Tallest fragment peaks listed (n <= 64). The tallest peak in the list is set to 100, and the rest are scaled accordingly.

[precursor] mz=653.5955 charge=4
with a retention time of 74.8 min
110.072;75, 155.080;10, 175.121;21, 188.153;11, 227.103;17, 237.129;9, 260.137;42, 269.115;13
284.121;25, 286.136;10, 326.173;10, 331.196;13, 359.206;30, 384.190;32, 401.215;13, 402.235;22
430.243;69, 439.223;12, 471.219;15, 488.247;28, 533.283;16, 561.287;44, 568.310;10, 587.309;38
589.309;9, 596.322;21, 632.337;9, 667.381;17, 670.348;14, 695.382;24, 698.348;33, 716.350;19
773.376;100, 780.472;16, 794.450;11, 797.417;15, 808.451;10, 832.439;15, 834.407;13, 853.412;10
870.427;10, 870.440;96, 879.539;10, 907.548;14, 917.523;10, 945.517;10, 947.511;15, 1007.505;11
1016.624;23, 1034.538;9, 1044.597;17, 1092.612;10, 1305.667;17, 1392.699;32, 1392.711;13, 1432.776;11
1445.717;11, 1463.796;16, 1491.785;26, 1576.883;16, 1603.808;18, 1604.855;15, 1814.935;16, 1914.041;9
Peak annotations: 175.12 y1 | 401.22 y3 | 488.25 y4 | 587.31 y5 | 716.35 y6 | 773.38 y7 | 870.43 y8 | 1007.51 y9 | 1445.72 y13 | 1814.94 y17 | 1914.04 y18 | 260.14 b1 | 359.21 b2 | 430.24 b3 | 561.29 b4 | 698.35 b5 | 797.42 b6 | 632.34 b11^2+ | 1392.71 b12 | 1491.79 b13 | 1604.86 b14 | 384.19 y3-NH3 | 471.22 y4-NH3 | 853.41 y8-NH3 | 670.35 a5 | 1463.80 a13 | 1576.88 a14 | 155.08 internal PG | 227.10 internal PE | 326.17 internal PEV | 110.07 Imm-H
Best hit: (itraq4)-DVAMHVAAARPEVIHPGEVSPER
Reliability: confident
Calculated monoisotopic mass: 2610.3458 Da; Share of listed intensity explained: 58%; Protein match: Elongation factor Ts (tsf, B5EQP9); Position in protein: 175-197; Measured neutral mass: 2610.353 Da

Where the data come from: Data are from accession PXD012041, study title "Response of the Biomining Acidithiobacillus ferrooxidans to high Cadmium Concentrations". Origin (species): Acidithiobacillus ferrooxidans ATCC 53993. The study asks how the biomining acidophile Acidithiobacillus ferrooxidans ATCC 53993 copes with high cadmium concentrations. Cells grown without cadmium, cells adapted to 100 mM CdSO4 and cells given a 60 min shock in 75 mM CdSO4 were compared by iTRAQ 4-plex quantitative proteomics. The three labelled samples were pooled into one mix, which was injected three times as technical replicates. Sample details: strain: ATCC 53993; material: cells; itraq mix: control (114), adapted to 100 mM CdSO4 (115), 60 min shock in 75 mM CdSO4 (116). The enzyme used for digestion was trypsin. MS used: TripleTOF 5600.